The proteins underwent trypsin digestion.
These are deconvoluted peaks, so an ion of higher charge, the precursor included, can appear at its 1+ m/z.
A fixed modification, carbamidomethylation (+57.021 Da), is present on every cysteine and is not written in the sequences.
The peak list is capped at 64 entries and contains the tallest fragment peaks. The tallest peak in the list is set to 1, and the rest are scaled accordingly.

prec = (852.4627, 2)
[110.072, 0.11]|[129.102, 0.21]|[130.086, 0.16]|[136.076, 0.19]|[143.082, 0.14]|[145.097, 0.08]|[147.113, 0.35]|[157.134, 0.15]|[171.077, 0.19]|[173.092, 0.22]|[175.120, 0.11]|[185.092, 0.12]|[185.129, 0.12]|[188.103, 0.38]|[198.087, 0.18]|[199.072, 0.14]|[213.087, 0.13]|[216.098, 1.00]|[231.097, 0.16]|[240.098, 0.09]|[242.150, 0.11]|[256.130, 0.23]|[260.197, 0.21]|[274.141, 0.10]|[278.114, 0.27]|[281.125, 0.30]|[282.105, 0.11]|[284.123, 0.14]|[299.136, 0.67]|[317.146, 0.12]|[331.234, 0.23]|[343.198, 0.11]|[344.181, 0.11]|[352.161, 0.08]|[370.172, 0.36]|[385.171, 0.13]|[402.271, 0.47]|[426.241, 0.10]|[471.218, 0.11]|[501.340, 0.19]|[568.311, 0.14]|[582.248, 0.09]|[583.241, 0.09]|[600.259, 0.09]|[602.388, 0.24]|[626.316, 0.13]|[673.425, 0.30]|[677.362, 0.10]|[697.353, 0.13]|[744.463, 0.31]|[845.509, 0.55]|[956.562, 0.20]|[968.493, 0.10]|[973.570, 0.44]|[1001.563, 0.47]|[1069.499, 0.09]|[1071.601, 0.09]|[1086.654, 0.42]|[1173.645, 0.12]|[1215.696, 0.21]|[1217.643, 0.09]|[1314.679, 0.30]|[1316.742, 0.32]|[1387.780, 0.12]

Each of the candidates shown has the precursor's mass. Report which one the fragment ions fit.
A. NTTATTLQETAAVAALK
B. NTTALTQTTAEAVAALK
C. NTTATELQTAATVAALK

Select C (NTTATELQTAATVAALK). b and y ions that find a matching peak: 12 for A, 9 for B and 16 for C.

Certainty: very strong
Fragment matches: 129.10 (y(1)-H2O), 130.09 (y(1)-NH3), 143.08 (int. AA), 145.10 (int. TA-CO), 147.11 (y(1)), 157.13 (int. AL-CO), 173.09 (int. TA), 185.13 (int. AL), 188.10 (a(2)), 198.09 (b(2)-H2O), 199.07 (b(2)-NH3), 213.09 (int. TE-H2O), 216.10 (b(2)), 231.10 (int. TE), 242.15 (int. LQ), 256.13 (int. TTA-H2O), 260.20 (y(2)), 274.14 (int. TTA), 299.14 (b(3)-H2O), 317.15 (b(3)), 331.23 (y(3)), 343.20 (int. LQT), 344.18 (int. TEL), 370.17 (b(4)-H2O), 402.27 (y(4)), 471.22 (b(5)-H2O), 501.34 (y(5)), 600.26 (b(6)-H2O), 602.39 (y(6)), 673.43 (y(7)), 744.46 (y(8)), 845.51 (y(9)), 973.57 (y(10)), 1086.65 (y(11)), 1215.70 (y(12)), 1316.74 (y(13)), 1387.78 (y(14))